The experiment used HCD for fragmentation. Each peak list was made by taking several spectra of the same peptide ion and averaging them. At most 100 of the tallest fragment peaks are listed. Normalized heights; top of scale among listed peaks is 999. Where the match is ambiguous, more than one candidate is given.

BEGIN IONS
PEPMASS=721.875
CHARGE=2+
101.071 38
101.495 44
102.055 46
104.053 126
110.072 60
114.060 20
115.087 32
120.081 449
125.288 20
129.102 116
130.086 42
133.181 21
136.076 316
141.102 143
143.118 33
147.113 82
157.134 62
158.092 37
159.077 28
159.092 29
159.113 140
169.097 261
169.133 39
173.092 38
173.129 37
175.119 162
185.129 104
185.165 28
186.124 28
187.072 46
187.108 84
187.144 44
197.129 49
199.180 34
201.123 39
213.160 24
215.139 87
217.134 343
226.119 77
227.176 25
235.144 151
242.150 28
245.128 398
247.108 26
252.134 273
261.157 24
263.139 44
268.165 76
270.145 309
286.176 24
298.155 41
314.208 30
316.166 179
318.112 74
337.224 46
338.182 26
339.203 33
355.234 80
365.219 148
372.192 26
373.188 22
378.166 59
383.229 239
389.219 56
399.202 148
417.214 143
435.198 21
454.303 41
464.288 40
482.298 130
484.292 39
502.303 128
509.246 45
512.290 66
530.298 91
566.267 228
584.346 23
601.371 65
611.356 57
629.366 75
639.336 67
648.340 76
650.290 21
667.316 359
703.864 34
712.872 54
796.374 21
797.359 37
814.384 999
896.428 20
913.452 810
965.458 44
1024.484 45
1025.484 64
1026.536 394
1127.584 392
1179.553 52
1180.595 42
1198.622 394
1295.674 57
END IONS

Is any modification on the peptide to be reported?
No, there is none to report.

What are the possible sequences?
FPATLVFTGGNYR
Reliability: high, 99%

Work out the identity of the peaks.
120.081: immonium F; 136.076: immonium Y; 141.102: int(PA-CO); 158.092: y1-NH3; 159.077: int(TG); 169.097: int(PA); 173.092: int(AT); 175.119: y1; 185.165: int(LV-CO); 187.144: int(TL-CO); 197.129: int(TL-H2O); 213.160: int(LV); 215.139: int(TL); 217.134: a2; 245.128: b2; 252.134: int(PAT-H2O); 268.165: int(ATL-H2O); 270.145: int(PAT); 286.176: int(ATL); 298.155: b3-H2O; 314.208: int(TLV); 316.166: b3; 338.182: y2; 383.229: int(PATL); 389.219: a4; 399.202: b4-H2O; 417.214: b4; 435.198: y3-NH3; 482.298: int(PATLV); 502.303: a5; 509.246: y4; 512.290: b5-H2O; 530.298: b5; 566.267: y5; 601.371: a6; 611.356: b6-H2O; 629.366: b6; 639.336: y12-H2O++; 648.340: y12++; 650.290: y6-NH3; 667.316: y6; 712.872: p-H2O++; 796.374: y7-H2O; 797.359: y7-NH3; 814.384: y7; 896.428: y8-NH3; 913.452: y8; 1026.536: y9; 1127.584: y10; 1198.622: y11; 1295.674: y12